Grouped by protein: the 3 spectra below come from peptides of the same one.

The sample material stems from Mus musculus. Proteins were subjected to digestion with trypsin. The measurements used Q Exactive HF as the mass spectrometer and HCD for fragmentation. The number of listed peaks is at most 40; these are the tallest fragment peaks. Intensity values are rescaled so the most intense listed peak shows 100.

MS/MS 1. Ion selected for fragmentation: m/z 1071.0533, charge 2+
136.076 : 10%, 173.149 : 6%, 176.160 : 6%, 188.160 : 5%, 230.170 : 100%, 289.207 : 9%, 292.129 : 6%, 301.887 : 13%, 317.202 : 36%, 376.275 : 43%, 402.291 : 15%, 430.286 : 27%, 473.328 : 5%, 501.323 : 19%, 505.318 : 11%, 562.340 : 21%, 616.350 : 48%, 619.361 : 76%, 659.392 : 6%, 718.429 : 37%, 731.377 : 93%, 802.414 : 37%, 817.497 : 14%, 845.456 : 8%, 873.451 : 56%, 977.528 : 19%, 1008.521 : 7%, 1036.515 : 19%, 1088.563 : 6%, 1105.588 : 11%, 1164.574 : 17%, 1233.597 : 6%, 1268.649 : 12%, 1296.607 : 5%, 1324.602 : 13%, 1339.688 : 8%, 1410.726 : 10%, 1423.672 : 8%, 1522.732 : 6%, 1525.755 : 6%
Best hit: [+229.1629]-SLADDAAYQC[+57.0215]VVGGEK[+229.1629]
Confidence in the match: 99%
Ions assigned:
136.076: imm. Y
230.170: intact tag
289.207: a1
292.129: int YQ
317.202: b1
376.275: y1
402.291: a2
430.286: b2
473.328: a3
501.323: b3
505.318: y2
562.340: y3
616.350: b4
619.361: y4
718.429: y5
731.377: b5
802.414: b6
817.497: y6
845.456: a7
873.451: b7
977.528: y7
1008.521: a8
1036.515: b8
1088.563: y8-NH3
1105.588: y8
1164.574: b9
1268.649: y9
1296.607: a10
1324.602: b10
1339.688: y10
1410.726: y11
1423.672: b11
1522.732: b12
1525.755: y12

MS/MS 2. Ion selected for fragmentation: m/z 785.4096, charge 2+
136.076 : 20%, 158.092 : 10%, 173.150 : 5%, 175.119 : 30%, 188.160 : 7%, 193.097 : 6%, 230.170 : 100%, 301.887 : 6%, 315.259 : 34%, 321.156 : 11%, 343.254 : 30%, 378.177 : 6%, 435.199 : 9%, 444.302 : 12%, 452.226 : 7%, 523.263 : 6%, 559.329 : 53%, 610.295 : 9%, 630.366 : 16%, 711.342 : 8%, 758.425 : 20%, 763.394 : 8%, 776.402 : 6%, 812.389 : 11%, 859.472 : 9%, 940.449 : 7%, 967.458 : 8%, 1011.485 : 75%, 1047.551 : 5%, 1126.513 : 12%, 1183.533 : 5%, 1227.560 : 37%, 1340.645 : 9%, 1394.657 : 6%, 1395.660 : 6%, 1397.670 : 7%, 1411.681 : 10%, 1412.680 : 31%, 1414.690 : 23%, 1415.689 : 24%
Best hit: [+229.1629]-ITDAQTTSAGGYR
Confidence in the match: 99%
Ions assigned:
136.076: imm. Y
158.092: y1-NH3
175.119: y1
230.170: intact tag
315.259: a1
321.156: y2-NH3
343.254: b1
378.177: y3-NH3
435.199: y4-NH3
444.302: b2
452.226: y4
523.263: y5
559.329: b3
610.295: y6
630.366: b4
711.342: y7
758.425: b5
776.402: prec-H2O^2
812.389: y8
859.472: b6
940.449: y9
1011.485: y10
1047.551: b8
1126.513: y11
1227.560: y12

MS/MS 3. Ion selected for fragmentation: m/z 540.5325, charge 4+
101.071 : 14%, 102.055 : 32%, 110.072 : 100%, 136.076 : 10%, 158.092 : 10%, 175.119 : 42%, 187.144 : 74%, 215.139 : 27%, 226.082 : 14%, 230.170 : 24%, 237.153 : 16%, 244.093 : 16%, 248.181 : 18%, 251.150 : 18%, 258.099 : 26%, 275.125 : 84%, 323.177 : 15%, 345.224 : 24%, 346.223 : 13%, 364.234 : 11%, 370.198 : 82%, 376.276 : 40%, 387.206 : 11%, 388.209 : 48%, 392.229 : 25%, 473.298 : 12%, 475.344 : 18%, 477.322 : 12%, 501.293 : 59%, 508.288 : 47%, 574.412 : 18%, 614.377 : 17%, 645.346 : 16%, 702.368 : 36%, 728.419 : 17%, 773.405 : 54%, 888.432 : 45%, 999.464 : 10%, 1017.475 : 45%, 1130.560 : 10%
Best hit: HHLIINEATLEDAGHYAVR
Confidence in the match: 99%
Ions assigned:
102.055: imm. E
110.072: imm. H
136.076: imm. Y
158.092: y1-NH3
175.119: y1
187.144: int TL-CO
215.139: int TL
226.082: int NE-H2O
244.093: int NE
251.150: b4^2
275.125: b2
323.177: y5^2
345.224: y3
364.234: int HLI
370.198: b3-H2O
387.206: y7^2
388.209: b3
473.298: a4
501.293: b4
508.288: y4
614.377: b5
645.346: y5
702.368: y6
728.419: b6
773.405: y7
888.432: y8
999.464: y9-H2O
1017.475: y9
1130.560: y10

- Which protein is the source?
  Myosin-binding protein C, cardiac-type (Mybpc3, O70468).

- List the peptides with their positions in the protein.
  ITDAQTTSAGGYR (224-236), SLADDAAYQCVVGGEK (423-438), HHLIINEATLEDAGHYAVR (506-524).

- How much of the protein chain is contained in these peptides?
  Of the 1270 residues in the protein, the peptides cover 48, or 4%.